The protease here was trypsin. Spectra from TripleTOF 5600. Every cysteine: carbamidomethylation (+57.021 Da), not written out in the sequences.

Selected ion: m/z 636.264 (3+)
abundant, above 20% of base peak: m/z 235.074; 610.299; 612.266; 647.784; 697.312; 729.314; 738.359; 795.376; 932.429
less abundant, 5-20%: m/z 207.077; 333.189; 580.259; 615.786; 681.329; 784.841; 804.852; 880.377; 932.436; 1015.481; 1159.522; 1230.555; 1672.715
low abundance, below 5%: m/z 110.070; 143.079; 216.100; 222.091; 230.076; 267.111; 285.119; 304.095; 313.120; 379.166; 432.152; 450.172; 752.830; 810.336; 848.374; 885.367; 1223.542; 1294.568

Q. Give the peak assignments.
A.
| m/z | ion |
|---|---|
| 333.19 | y3 |
| 610.30 | y6 |
| 681.33 | y7 |
| 738.36 | y8 |
| 795.38 | y9 |
| 932.44 | y10 |
| 1223.54 | y13 |
| 612.27 | y13++ |
| 1294.57 | y14 |
| 647.78 | y14++ |
| 729.31 | y15++ |
| 1672.72 | y17 |
| 880.38 | y18++ |
| 235.07 | b2 |
| 450.17 | b4 |
| 1159.52 | y13-CH4SO |
| 615.79 | y14-CH4SO++ |
| 784.84 | y16-NH3++ |
| 848.37 | y18-CH4SO++ |
| 304.10 | b3-H2O |
| 432.15 | b4-H2O |
| 207.08 | a2 |
| 216.10 | internal-SQ |
| 110.07 | H immonium |

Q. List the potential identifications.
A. M[+15.9949]SSQYAGSM[+15.9949]HGGAGGYGTR
P(correct): 99%

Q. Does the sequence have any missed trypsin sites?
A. Zero missed sites.

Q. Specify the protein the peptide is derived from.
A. Keratin 91 (LOC109112079, A0A8C1M4Z8), residues 34 to 52; number of other genes with the same peptide: 7.